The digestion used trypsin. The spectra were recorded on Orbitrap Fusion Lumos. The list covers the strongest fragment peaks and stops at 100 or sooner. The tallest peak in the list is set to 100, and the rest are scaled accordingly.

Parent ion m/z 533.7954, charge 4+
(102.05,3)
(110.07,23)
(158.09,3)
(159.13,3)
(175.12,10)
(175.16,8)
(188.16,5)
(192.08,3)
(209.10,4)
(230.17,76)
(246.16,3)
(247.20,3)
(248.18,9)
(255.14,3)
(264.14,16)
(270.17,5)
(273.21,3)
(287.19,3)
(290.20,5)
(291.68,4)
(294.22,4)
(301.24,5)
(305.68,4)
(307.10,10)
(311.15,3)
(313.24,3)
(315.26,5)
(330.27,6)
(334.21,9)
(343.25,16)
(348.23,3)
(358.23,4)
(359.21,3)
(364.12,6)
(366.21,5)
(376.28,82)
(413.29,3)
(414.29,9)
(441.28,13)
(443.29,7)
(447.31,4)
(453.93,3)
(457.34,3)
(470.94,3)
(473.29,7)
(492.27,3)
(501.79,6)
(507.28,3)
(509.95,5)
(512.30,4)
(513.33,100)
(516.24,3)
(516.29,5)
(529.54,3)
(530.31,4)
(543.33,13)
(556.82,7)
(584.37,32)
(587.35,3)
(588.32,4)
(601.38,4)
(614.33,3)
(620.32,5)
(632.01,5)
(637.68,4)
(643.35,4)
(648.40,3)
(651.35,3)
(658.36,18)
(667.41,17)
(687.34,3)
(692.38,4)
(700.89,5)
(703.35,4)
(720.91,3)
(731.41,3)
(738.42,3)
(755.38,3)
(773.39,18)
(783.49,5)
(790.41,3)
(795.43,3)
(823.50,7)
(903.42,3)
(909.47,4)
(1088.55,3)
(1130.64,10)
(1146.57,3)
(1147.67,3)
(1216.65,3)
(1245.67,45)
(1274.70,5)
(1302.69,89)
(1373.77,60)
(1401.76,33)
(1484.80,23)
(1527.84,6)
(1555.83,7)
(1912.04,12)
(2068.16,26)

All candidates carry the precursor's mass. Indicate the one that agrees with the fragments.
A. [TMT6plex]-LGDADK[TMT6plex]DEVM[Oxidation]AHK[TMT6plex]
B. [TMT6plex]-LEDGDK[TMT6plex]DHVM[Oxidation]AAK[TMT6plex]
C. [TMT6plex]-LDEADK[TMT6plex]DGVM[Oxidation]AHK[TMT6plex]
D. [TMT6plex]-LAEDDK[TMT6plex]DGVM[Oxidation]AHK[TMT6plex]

(D)
Matched fragment ions of the b and y series: 9 for A, 3 for B, 14 for C and 16 for D.

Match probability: 99%
Fragment assignments:
* 102.05 = imm E
* 110.07 = imm H
* 209.10 = internal AH
* 230.17 = intact tag
* 315.26 = a1
* 334.21 = y4-CH4SO++
* 343.25 = b1
* 366.21 = y4++
* 376.28 = y1
* 414.29 = b2
* 453.93 = y8+++
* 473.29 = internal DK[TMT6plex]
* 492.27 = y9+++
* 513.33 = y2
* 529.54 = prec-NH3++++
* 530.31 = internal K[TMT6plex]DG
* 543.33 = b3
* 556.82 = b6-H2O++
* 584.37 = y3
* 588.32 = internal DDK[TMT6plex]
* 614.33 = b7-H2O++
* 658.36 = b4
* 667.41 = y4-CH4SO
* 692.38 = b9-H2O++
* 703.35 = internal DDK[TMT6plex]D
* 731.41 = y4
* 755.38 = b5-H2O
* 773.39 = b5
* 823.50 = y6-CH4SO
* 1130.64 = b6
* 1245.67 = b7
* 1274.70 = a8
* 1302.69 = b8
* 1373.77 = a9
* 1401.76 = b9
* 1484.80 = b10-CH4SO
* 1555.83 = b11-CH4SO